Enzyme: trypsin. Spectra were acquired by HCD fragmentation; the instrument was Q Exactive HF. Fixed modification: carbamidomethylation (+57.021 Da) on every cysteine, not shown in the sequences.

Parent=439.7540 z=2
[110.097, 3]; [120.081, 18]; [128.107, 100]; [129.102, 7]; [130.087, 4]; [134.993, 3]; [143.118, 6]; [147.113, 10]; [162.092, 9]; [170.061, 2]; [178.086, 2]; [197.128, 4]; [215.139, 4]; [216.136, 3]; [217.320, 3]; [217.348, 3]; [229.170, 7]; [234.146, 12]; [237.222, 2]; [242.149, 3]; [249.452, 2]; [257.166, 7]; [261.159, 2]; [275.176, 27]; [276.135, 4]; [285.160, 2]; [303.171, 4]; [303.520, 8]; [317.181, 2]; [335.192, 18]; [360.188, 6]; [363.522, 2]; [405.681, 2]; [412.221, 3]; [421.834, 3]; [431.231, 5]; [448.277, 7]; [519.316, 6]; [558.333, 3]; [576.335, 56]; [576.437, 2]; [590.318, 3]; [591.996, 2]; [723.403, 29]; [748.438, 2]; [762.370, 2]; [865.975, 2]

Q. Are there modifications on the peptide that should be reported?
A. Yes, list acetylation on the N-terminus.

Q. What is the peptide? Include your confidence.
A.
  (ac)-LFGAITSK - 85%

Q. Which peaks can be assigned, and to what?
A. 120.081 Imm-F, 128.107 a1, 129.102 y1-H2O, 130.087 y1-NH3, 147.113 y1, 197.128 internal IT-H2O, 215.139 internal IT, 216.136 y2-H2O, 234.146 y2, 242.149 internal GAI, 275.176 a2, 276.135 internal FGA, 285.160 b2-H2O, 303.171 b2, 317.181 y3-H2O, 335.192 y3, 360.188 b3, 431.231 b4, 448.277 y4, 519.316 y5, 558.333 y6-H2O, 576.335 y6, 723.403 y7

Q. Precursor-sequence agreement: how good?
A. Theoretical m/z 439.7527; mass error +2.9 ppm.

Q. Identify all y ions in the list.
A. y1, y2, y3, y4, y5, y6 and y7.

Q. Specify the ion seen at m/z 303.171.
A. m/z 303.171 is b2: the first 2 residues (LF), charge 1+.